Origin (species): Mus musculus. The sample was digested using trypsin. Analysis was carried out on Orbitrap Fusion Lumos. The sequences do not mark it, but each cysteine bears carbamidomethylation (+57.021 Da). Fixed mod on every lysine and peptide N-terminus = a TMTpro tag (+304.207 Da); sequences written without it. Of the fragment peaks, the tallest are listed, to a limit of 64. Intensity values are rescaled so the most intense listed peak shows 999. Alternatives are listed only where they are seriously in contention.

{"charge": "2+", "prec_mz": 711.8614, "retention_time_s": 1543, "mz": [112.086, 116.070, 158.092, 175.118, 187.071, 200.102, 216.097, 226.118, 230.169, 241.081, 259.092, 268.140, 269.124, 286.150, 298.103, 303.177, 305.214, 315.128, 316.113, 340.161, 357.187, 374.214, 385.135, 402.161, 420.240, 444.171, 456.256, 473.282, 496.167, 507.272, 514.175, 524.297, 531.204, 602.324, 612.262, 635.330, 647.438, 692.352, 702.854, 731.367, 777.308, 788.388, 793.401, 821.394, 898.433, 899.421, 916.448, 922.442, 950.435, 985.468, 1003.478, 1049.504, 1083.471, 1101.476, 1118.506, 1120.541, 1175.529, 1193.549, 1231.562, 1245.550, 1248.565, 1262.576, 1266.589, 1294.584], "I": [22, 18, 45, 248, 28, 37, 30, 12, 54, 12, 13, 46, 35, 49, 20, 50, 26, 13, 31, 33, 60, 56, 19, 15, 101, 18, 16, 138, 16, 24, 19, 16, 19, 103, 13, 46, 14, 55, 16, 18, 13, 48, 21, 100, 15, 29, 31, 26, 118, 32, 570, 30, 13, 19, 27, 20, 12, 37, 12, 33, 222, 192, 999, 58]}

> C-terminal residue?
Arginine, symbol R.

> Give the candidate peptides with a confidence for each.
N[Deamidated]SQGEEVAQR (confident)

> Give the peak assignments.
imm(R-NH3) 112.086; y1-NH3+ 158.092; y1+ 175.118; int GE 187.071; int AQ 200.102; int SQ 216.097; int EE-H2O 241.081; int EE 259.092; y2-NH3+ 286.150; int GEE-H2O 298.103; y2+ 303.177; cleaved tag 305.214; int QGE 315.128; int GEE 316.113; y3-NH3+ 357.187; y3+ 374.214; int SQGE 402.161; b1+ 420.240; int QGEE 444.171; y4-NH3+ 456.256; y4+ 473.282; b2+ 507.272; y5+ 602.324; b3+ 635.330; b4+ 692.352; precursor-H2O++ 702.854; y6+ 731.367; y7+ 788.388; a5+ 793.401; b5+ 821.394; y8-H2O+ 898.433; y8-NH3+ 899.421; y8+ 916.448; a6+ 922.442; b6+ 950.435; y9-H2O+ 985.468; y9+ 1003.478; b7+ 1049.504; b8+ 1120.541

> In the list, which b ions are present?
b1, b2, b3, b4, b5, b6, b7 and b8.

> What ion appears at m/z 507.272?
m/z 507.272: b2+, the first 2 residues (NS), charge 1+.